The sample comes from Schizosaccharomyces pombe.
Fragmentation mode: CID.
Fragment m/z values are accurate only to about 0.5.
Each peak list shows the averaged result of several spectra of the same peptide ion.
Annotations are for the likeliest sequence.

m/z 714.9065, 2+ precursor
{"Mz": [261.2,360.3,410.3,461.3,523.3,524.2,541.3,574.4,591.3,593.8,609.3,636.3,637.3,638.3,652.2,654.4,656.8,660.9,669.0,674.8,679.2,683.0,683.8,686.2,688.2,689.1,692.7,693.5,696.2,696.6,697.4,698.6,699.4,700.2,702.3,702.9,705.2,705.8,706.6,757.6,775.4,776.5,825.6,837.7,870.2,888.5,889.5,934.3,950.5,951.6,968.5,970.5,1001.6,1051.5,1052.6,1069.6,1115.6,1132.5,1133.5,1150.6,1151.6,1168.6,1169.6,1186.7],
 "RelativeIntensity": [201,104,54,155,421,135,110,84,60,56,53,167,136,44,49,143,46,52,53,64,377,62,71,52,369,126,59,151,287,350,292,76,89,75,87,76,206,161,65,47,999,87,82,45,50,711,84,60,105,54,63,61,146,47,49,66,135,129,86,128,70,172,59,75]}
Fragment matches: y3 261.2, y4 360.3, y5 461.3, y6 574.4, y7 688.2, y8 775.4, y9 888.5, y10 1001.6, y11 1115.6, y12 1186.7, y12++ 593.8, b5 541.3, b6 654.4, b9 968.5, b10 1069.6, b11 1168.6, b4-H2O 410.3, b5-H2O 523.3, b6-H2O 636.3, b9-H2O 950.5, b10-H2O 1051.5, b10-NH3 1052.6, b11-H2O 1150.6, parent-H2O++ 705.8, y7 iso1 689.1, y8 iso1 776.5, y9 iso1 889.5
Match: ELANLISNLTVGGK
ID confidence: secure, 99%
Modified residues: none; Theoretical neutral mass: 1427.7984 Da; Intensity explained: 57%; From protein: DNA replication licensing factor mcm4 (mcm4, P29458); Location: 843-856